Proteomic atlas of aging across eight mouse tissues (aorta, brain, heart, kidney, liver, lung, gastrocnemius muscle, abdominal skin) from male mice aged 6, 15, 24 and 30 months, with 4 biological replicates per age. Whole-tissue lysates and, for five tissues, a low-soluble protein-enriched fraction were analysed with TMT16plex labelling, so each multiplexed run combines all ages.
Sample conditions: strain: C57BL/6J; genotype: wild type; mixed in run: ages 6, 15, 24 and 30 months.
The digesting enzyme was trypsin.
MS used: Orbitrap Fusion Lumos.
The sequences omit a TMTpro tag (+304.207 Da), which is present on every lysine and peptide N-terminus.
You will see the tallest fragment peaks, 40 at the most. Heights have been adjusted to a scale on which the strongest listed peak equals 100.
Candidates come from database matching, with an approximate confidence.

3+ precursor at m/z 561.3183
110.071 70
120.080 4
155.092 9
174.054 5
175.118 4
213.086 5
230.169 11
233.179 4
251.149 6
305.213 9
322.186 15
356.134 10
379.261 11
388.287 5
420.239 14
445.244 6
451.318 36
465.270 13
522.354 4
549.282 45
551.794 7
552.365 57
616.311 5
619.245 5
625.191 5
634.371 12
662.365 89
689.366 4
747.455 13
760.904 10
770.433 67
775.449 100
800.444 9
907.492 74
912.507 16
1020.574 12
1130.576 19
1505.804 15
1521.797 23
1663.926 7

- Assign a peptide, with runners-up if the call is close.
  DELLHW[Dioxidation]TK
Posterior probability: 90%

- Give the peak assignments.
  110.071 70 immonium H
120.080 4 unknown
155.092 9 unknown
174.054 5 unknown
175.118 4 unknown
213.086 5 unknown
230.169 11 unknown
233.179 4 unknown
251.149 6 int LH
305.213 9 intact tag
322.186 15 unknown
356.134 10 int HW[Dioxidation]
379.261 11 unknown
388.287 5 unknown
420.239 14 b1
445.244 6 y4-H2O(2+)
451.318 36 y1
465.270 13 unknown
522.354 4 unknown
549.282 45 b2
551.794 7 unknown
552.365 57 y2
616.311 5 b7(2+)
619.245 5 unknown
625.191 5 unknown
634.371 12 a3
662.365 89 b3
689.366 4 unknown
747.455 13 a4
760.904 10 unknown
770.433 67 y3
775.449 100 b4
800.444 9 unknown
907.492 74 y4
912.507 16 b5
1020.574 12 y5
1130.576 19 b6
1505.804 15 unknown
1521.797 23 unknown
1663.926 7 unknown

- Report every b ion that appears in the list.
  b1, b2, b3, b4, b5, b6 and b7.